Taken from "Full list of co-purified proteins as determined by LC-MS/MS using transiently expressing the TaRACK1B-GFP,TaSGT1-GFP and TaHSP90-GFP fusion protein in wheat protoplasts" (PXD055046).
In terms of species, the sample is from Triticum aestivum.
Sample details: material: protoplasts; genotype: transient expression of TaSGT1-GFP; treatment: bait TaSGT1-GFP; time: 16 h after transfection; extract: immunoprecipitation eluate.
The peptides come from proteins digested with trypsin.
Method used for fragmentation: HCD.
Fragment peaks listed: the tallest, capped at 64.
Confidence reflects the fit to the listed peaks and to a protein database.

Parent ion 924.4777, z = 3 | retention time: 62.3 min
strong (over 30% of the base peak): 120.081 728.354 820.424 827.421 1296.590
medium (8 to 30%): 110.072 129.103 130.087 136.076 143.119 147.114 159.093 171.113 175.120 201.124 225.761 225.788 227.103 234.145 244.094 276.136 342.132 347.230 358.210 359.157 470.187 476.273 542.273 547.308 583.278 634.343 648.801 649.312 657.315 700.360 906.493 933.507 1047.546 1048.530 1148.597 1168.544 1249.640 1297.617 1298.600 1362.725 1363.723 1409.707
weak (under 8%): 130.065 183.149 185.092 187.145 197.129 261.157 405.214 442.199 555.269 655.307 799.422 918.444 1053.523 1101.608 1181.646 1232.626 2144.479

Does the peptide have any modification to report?
Negative.

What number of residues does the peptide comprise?
A total of 24 residues.

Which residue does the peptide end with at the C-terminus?
Lysine (K)

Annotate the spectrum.
110.072,imm(H)
129.103,y1-H2O
130.087,y1-NH3
136.076,imm(Y)
143.119,a2
147.114,y1
159.093,imm(W)
171.113,b2
197.129,internal-VP
201.124,internal-LS
227.103,internal-PE
234.145,y2
244.094,internal-DQ
342.132,internal-PED
347.230,y3
405.214,b4
470.187,internal-PEDQ
476.273,y4
542.273,b5
547.308,y5
583.278,internal-PEDQI
634.343,y6
648.801,b11^2
700.360,a6
728.354,b6
799.422,a7
820.424,y7
827.421,b7
933.507,y8
1047.546,y9
1053.523,b9
1148.597,y10
1168.544,b10
1232.626,y11-NH3
1249.640,y11
1296.590,b11
1362.725,y12
1363.723,y12+i

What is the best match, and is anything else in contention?
1. AVYAHWVPEDQILTTNLWSAELSK, 90%